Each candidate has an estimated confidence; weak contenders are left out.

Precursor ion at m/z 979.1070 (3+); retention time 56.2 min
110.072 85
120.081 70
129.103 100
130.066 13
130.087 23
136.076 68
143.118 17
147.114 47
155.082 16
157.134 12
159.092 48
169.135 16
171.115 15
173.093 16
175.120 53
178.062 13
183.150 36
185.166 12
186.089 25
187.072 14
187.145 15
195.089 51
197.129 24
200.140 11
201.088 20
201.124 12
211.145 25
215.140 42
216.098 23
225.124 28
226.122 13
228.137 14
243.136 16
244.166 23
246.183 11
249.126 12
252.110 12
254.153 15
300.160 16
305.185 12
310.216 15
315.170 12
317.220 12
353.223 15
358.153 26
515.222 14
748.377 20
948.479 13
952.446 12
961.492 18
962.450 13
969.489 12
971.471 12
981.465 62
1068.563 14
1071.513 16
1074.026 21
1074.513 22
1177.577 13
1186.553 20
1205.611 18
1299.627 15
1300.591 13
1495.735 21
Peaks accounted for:
  110.072 Imm-H
  129.103 y1-H2O+
  130.087 y1-NH3+
  136.076 Imm-Y
  147.114 y1+
  159.092 Imm-W
  187.072 b2+
  305.185 y3+
  952.446 y18-NH3++
  1068.563 y10+
  1074.026 y20++
  1205.611 y11+
Best match: EGEGWETPESGDEVEVHYTGTLLDGTK 0.60; alternatively other 0.40

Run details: The peptides come from proteins digested with trypsin. Fragment ions were generated by HCD.